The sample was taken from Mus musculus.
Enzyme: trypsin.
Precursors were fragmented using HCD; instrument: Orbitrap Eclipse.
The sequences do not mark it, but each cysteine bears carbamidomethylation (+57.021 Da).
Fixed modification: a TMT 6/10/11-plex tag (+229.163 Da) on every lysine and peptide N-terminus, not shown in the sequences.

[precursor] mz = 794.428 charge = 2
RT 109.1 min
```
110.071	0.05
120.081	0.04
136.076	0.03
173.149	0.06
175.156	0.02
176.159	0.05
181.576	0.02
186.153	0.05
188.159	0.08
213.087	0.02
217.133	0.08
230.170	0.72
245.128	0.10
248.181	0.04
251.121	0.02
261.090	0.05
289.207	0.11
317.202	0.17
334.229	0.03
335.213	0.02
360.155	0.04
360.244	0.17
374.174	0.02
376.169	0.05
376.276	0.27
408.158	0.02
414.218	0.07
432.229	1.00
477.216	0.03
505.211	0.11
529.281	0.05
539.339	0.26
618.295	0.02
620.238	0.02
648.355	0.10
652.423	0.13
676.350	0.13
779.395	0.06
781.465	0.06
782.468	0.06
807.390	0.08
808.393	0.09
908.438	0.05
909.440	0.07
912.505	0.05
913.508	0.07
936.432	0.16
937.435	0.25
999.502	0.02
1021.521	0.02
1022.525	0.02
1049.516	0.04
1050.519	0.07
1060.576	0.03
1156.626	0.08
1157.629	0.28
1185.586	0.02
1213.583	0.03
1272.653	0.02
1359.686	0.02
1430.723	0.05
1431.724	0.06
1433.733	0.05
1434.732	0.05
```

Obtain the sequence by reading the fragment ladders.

The precursor m/z of 794.428 at charge 2+ translates to a neutral mass of 1586.841 Da.

y ladder, read from the C-terminal end, beginning with water plus a proton (19.018):
y1 376.276: +357.258 = K(+229.16)
y2 539.339: +163.063 = Y
y3 652.423: +113.084 = L/I
y4 781.465: +129.042 = E
y5 912.505: +131.040 = M
y7 1156.626: +244.121 = a mass that would fit F + P, or L/I + M
From the last y ion up to MH+: 431.22 = a mass that would fit A + M, or D + S, after taking off the terminal +229.16

Take a proton (1.007) as the start and read the b series from the N-terminus:
b1 317.202: +316.195 = S with the terminal +229.16
b2 432.229: +115.027 = D
b3 529.281: +97.052 = P
b4 676.350: +147.069 = F
b5 807.390: +131.040 = M
b6 936.432: +129.042 = E
b7 1049.516: +113.084 = L/I
From the final b ion to the whole peptide (MH+ minus water): 520.32 = a mass that would fit K(+229.16) + Y

Match: SDPFMEIYK, calculated mass 1586.842 Da. The mass differences alone cannot distinguish L from I.

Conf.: 0.99
Ions assigned: 120.081 Imm-F, 136.076 Imm-Y, 213.087 internal-DP, 217.133 internal-PF-CO, 230.170 tag ion, 245.128 internal-PF, 261.090 internal-ME, 289.207 a1, 317.202 b1, 360.155 internal-DPF, 374.174 internal-MEI, 376.169 internal-PFM, 376.276 y1, 408.158 internal-FME, 414.218 b2-H2O, 432.229 b2, 505.211 internal-PFME, 529.281 b3, 539.339 y2, 618.295 internal-PFMEI, 648.355 a4, 652.423 y3, 676.350 b4, 779.395 a5, 781.465 y4, 807.390 b5, 908.438 a6, 912.505 y5, 936.432 b6, 1021.521 a7, 1022.525 a7 13C, 1049.516 b7, 1156.626 y7